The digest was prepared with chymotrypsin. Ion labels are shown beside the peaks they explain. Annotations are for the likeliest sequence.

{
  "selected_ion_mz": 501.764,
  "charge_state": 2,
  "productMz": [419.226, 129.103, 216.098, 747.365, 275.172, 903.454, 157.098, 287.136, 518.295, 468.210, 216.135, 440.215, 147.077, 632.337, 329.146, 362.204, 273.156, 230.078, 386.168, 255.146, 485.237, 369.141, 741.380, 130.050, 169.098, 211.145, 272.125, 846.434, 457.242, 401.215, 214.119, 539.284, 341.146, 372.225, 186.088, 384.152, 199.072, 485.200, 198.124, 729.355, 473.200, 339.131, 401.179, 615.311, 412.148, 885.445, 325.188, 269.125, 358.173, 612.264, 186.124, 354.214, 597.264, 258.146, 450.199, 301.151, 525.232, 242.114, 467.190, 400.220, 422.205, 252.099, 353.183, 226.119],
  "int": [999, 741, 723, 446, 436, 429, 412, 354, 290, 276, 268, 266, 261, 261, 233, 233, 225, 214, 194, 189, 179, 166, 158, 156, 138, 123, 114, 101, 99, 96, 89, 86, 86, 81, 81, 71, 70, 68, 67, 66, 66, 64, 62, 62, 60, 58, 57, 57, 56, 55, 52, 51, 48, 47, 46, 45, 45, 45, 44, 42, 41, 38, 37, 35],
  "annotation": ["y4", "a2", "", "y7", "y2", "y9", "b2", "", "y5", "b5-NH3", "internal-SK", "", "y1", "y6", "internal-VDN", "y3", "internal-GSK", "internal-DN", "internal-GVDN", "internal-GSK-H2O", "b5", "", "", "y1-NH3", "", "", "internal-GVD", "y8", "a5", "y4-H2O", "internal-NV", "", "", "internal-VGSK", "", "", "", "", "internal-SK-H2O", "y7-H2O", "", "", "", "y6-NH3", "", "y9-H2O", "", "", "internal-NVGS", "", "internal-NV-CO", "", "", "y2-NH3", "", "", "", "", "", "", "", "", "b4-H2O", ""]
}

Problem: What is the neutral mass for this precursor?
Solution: 1001.513 Da, obtained as 2 × (m/z − 1.00728).

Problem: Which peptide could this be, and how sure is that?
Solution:
1. VGVDNVGSKQ, probability 99%

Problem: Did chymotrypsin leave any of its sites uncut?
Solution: Count: 0.

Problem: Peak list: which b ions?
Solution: b2 and b5.

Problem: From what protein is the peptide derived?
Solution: Large ribosomal subunit protein uL10 (rplp-0, Q93572), residues 30 to 39.